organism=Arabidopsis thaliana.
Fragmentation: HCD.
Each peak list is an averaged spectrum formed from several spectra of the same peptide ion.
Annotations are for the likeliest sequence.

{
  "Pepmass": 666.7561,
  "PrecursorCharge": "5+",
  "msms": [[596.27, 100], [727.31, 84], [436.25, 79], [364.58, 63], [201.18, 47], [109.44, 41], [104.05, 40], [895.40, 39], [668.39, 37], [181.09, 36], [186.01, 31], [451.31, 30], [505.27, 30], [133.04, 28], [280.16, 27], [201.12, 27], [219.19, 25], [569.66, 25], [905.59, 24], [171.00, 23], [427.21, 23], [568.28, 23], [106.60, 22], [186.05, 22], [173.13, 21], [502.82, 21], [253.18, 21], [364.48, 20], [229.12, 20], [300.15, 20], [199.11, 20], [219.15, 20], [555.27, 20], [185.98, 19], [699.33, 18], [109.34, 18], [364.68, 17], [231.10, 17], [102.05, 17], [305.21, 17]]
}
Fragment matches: 502.82 y6²⁺; 668.39 y9²⁺ +TET; 436.25 b1 +[iTRAQ8plex]-M; 596.27 b2 +C[Carbamidomethyl]; 727.31 b3 +M; 895.40 b5 +PA; 568.28 a2; 300.15 internal VEA; 427.21 internal PTVE; 555.27 internal PTVEQ; 102.05 immonium E; 104.05 immonium M; 133.04 immonium C(cam); 305.21 cleaved tag
Candidate: [iTRAQ8plex]-MC[Carbamidomethyl]MPAPTVEQFVEAVTETVLANK[iTRAQ8plex]R
Confidence: 90%
Bonds covered: 6 of 23
From protein: Branched-chain-amino-acid aminotransferase 3, chloroplastic (BCAT3, Q9M401)
Residues: 165-188
Order not shown by the fragments: P4-A5, P6-V15, T16-T18, V19-R24